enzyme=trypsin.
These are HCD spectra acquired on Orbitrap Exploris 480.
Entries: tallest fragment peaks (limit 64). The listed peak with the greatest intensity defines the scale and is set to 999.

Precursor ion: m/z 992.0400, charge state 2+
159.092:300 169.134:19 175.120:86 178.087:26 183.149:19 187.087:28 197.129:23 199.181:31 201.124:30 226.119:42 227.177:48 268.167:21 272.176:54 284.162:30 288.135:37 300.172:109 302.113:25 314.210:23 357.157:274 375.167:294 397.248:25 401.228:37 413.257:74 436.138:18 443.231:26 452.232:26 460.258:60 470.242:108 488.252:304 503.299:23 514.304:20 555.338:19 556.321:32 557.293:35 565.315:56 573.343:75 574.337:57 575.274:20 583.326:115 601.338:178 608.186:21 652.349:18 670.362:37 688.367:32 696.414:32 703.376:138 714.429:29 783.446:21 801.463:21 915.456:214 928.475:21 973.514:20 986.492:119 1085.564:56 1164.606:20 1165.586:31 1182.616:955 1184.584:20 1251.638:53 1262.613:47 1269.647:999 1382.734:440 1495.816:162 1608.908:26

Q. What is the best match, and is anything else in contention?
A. STWLLISPVAPDEAGSLAR 90%

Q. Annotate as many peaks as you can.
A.
y1 175.12
y5 503.30
y6 574.34
y7 703.38
y9 915.46
y10 986.49
y11 1085.56
y12 1182.62
y13 1269.65
y14 1382.73
y15 1495.82
y16 1608.91
b3 375.17
b4 488.25
b5 601.34
y6-H2O 556.32
y12-H2O 1164.61
y12-NH3 1165.59
y13-H2O 1251.64
b3-H2O 357.16
b4-H2O 470.24
b5-H2O 583.33
b6-H2O 696.41
b7-H2O 783.45
a4 460.26
a5 573.34
internal PV-CO 169.13
internal PV 197.13
internal LL-CO 199.18
internal IS 201.12
internal LL 227.18
internal PVA 268.17
internal WL-CO 272.18
internal SPV 284.16
internal TW 288.14
internal WL 300.17
internal LIS 314.21
internal ISPV 397.25
internal WLL 413.26
internal TWLL 514.30
immonium W 159.09

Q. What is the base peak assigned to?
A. The annotation at m/z 1269.647 is y13, which stands for the last 13 residues (SPVAPDEAGSLAR), charge 1+.

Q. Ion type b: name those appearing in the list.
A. b3, b4 and b5.